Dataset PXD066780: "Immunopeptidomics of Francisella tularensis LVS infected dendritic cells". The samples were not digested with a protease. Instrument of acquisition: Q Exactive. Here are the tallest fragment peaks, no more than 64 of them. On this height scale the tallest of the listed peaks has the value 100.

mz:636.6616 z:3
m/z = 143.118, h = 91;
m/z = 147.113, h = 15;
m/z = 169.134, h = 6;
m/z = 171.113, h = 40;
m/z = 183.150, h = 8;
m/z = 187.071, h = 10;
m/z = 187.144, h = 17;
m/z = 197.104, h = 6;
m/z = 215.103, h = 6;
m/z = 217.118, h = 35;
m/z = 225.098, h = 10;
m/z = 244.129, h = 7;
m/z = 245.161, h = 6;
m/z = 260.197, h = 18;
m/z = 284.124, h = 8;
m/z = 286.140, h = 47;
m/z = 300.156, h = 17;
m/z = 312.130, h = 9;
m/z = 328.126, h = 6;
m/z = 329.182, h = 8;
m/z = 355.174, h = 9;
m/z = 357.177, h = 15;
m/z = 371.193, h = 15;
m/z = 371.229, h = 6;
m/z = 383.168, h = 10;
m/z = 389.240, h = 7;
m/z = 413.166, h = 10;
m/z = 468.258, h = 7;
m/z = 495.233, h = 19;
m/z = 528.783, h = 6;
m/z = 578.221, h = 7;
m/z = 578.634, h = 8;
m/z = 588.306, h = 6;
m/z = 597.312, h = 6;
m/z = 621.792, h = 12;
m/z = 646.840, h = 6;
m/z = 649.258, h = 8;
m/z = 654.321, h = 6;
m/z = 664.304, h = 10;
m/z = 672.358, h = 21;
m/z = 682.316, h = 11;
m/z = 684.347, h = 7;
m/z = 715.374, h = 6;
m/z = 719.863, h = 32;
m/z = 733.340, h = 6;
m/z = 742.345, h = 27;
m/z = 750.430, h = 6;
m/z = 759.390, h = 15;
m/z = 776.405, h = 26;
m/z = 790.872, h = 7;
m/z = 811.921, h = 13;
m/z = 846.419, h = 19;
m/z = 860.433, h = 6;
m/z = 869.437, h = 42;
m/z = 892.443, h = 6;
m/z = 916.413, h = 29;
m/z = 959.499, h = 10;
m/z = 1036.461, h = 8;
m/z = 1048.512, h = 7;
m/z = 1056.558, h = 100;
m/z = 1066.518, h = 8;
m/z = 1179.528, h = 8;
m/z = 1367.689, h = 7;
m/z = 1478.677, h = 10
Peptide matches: {"AVDALASSHPLSSPADEIK": "99%"}
Mods: none; Formula: C82H134N22O30; Error: -0.3 ppm; Cleavages seen: 14 of 18; Taxon: Mus musculus
Ion assignments: 1056.558 y10; 143.118 a2; 286.140 b3; 869.437 y17²⁺; 171.113 b2; 719.863 y14²⁺; 776.405 y15²⁺; 672.358 y6; 846.419 y8; 260.197 y2; 300.156 internal DAL; 357.177 b4; 759.390 y7; 147.113 y1; 371.193 y7-H2O²⁺; 811.921 y16²⁺; 187.071 internal DA; 383.168 internal ASSH; 225.098 internal SH; 959.499 y9; 413.166 internal PADE; 312.130 internal SSH; 284.124 internal PAD; 329.182 a4; 684.347 y13²⁺; 1367.689 y13; 389.240 y3; 860.433 y17-H2O²⁺; 588.306 y11-H2O²⁺; 371.229 y3-H2O; 215.103 internal VD; 597.312 y11²⁺; 528.783 y10²⁺; 197.104 internal SH-CO